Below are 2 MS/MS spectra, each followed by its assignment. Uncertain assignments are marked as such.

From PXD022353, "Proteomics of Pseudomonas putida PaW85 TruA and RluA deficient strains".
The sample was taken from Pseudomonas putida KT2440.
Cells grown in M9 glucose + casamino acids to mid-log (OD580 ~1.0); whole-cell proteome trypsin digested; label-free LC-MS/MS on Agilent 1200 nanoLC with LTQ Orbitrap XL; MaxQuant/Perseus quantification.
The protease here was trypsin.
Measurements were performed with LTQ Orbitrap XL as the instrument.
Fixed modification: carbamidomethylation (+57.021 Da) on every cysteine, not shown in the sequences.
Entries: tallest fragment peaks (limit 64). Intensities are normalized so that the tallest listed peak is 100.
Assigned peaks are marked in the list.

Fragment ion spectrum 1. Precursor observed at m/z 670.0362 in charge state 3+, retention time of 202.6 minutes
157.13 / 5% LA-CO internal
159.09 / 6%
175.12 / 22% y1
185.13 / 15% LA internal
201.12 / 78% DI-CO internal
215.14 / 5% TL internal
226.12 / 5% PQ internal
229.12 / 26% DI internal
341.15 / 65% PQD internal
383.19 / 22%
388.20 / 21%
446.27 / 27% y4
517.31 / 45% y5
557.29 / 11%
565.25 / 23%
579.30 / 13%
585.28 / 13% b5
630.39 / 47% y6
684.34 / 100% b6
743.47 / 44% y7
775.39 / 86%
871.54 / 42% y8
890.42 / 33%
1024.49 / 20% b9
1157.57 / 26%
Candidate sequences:
- HNIGYVPQDIQLLAGTLR (likely)
- HNLGYVPQDIQLLAGTLR (unlikely)

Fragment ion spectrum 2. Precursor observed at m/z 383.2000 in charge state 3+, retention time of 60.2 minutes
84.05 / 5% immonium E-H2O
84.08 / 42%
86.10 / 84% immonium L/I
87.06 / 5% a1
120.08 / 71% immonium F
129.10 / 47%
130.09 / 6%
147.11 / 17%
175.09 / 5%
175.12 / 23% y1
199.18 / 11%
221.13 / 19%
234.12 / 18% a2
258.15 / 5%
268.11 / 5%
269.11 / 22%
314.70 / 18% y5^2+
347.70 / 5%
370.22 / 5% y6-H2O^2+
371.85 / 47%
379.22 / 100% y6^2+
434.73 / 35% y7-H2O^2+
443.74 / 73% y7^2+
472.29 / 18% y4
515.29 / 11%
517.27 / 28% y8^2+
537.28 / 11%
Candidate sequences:
- NFEERPLSR (confident)
Modifications: none
Molecular formula: C49H78N16O16
Explained intensity: 66%
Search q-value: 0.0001
Residues the ladder does not order: P6-S8